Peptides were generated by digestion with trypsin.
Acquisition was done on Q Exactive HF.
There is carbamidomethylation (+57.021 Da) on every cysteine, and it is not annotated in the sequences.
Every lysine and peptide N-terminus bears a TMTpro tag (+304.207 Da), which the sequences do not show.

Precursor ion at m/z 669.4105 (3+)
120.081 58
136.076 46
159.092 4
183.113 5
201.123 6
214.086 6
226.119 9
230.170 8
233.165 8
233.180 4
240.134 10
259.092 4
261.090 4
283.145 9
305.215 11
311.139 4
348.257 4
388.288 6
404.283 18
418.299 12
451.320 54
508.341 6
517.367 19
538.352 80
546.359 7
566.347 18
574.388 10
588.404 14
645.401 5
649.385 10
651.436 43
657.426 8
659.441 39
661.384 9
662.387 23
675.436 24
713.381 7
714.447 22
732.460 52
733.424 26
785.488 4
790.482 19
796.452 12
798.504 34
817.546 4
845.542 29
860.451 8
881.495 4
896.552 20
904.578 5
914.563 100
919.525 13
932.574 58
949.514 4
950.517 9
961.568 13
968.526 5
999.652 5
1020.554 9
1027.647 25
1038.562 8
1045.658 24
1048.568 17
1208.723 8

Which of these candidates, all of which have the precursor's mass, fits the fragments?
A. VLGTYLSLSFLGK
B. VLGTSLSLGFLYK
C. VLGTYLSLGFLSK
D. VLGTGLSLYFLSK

Candidate D, VLGTGLSLYFLSK. b and y ions that find a matching peak: 6 for A, 6 for B, 9 for C and 14 for D.

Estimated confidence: 99%
Peak annotations: immonium F at 120.081; immonium Y at 136.076; internal LS-18 at 183.113; internal LS at 201.123; internal YF-28 at 283.145; cleaved tag at 305.215; internal YF at 311.139; b1 at 404.283; y1 at 451.320; b2 at 517.367; y2 at 538.352; b3 at 574.388; y3 at 651.436; b4-18 at 657.426; b4 at 675.436; b5-18 at 714.447; b5 at 732.460; y4 at 798.504; a6 at 817.546; b6 at 845.542; a7 at 904.578; b7-18 at 914.563; b7 at 932.574; y5 at 961.568; b8-18 at 1027.647; b8 at 1045.658; b9 at 1208.723